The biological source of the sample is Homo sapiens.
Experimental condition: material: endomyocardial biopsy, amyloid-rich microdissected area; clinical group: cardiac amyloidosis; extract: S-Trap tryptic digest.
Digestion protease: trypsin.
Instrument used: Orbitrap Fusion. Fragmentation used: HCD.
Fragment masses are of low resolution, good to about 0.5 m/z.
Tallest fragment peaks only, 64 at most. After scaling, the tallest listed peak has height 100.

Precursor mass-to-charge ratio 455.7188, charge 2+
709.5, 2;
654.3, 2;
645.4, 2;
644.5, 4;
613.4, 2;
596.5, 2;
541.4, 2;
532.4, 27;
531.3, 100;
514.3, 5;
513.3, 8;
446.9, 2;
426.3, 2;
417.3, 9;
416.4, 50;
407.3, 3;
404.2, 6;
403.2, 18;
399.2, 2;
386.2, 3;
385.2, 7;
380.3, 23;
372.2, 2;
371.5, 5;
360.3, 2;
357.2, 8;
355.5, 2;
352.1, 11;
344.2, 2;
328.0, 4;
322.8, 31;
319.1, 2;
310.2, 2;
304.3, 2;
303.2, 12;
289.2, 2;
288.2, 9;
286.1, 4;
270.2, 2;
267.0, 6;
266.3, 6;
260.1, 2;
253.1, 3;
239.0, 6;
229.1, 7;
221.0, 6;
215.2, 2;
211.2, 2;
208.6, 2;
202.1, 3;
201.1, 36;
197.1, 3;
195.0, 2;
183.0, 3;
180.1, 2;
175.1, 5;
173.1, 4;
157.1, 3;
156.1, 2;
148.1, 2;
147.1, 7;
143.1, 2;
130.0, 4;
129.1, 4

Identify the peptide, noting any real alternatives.
SEYQDLR
Match confidence: 0.85
Could also be: none of these, 0.15

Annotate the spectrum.
y1-H2O 157.1, y1 175.1, y2-H2O 270.2, y2 288.2, a3 352.1, b3 380.3, y3-H2O 385.2, y3 403.2, y3 iso1 404.2, y4-H2O 513.3, y4 531.3, y4 iso1 532.4

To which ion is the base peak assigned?
m/z 531.3 is due to y4, that is, the last 4 residues (QDLR), charge 1+.